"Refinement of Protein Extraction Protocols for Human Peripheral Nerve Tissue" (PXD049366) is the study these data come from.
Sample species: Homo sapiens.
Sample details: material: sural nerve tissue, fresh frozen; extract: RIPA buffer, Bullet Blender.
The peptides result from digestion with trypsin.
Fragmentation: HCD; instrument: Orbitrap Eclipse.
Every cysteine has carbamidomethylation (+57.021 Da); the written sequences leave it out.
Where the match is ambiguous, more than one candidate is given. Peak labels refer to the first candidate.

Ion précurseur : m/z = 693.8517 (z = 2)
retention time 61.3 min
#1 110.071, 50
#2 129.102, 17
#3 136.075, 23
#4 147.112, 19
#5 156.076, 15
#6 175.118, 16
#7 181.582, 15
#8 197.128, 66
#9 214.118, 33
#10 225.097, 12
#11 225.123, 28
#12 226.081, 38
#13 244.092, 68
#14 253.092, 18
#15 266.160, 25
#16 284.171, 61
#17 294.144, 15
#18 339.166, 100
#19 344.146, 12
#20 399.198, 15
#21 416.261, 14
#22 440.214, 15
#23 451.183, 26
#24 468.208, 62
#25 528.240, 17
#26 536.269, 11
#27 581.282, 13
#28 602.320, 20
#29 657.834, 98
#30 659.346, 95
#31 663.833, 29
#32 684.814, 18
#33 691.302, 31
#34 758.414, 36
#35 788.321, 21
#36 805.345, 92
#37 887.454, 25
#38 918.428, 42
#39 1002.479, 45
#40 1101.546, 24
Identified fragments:
| m/z | ion |
|---|---|
| 175.118 | y1 |
| 602.320 | y5 |
| 758.414 | y6 |
| 887.454 | y7 |
Ranking:
* QEELERDLAQR (0.80)
* other (0.20)